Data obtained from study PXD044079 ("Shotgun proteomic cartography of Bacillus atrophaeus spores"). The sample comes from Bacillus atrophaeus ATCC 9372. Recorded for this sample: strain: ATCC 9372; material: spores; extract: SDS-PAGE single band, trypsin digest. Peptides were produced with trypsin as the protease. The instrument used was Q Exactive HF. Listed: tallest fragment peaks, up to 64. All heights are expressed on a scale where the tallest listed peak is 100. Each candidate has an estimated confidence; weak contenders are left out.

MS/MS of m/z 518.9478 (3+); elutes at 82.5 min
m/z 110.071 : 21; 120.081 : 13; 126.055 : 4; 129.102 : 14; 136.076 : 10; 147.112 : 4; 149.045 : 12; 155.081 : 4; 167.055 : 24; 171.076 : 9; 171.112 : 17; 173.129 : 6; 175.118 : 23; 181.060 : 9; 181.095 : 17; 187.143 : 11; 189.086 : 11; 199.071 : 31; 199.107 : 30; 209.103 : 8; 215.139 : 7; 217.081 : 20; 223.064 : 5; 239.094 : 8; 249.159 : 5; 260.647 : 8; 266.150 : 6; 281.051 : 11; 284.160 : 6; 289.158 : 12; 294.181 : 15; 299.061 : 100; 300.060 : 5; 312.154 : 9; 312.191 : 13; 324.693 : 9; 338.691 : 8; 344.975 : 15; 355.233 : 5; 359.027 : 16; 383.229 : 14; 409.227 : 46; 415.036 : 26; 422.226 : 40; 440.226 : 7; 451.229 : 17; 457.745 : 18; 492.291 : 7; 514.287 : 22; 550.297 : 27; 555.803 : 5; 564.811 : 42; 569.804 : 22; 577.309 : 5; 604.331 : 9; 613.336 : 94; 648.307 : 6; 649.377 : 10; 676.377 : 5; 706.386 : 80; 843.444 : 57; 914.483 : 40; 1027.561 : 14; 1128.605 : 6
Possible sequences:
* ESIPTIAHGVVFER - 0.99
Elemental formula: C70H111N19O21
Matched intensity: 66%
Backbone bonds with an ion: 10 of 13
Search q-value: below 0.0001
Protein match: Stage V sporulation protein AD (BATR1942_09985, A0ABM5LYG5)
Position in protein: 320-333
Organism: Bacillus atrophaeus
Order not shown by the fragments: E1-S2, G9-V10, F12-E13
What each peak is:
* 175.118 = y1
* 451.229 = y3
* 550.297 = y4
* 706.386 = y6
* 843.444 = y7
* 422.226 = y7++
* 914.483 = y8
* 457.745 = y8++
* 1027.561 = y9
* 514.287 = y9++
* 1128.605 = y10
* 564.811 = y10++
* 613.336 = y11++
* 409.227 = y11+++
* 217.081 = b2
* 555.803 = y10-H2O++
* 604.331 = y11-H2O++
* 199.071 = b2-H2O
* 312.154 = b3-H2O
* 189.086 = a2
* 171.112 = internal PT-CO
* 181.095 = internal PT-H2O
* 187.143 = internal TI-CO
* 199.107 = internal PT
* 209.103 = internal AH
* 215.139 = internal TI
* 294.181 = internal IPT-H2O
* 312.191 = internal IPT
* 383.229 = internal PTIA
* 577.309 = internal PTIAHG
* 110.071 = imm. H
* 120.081 = imm. F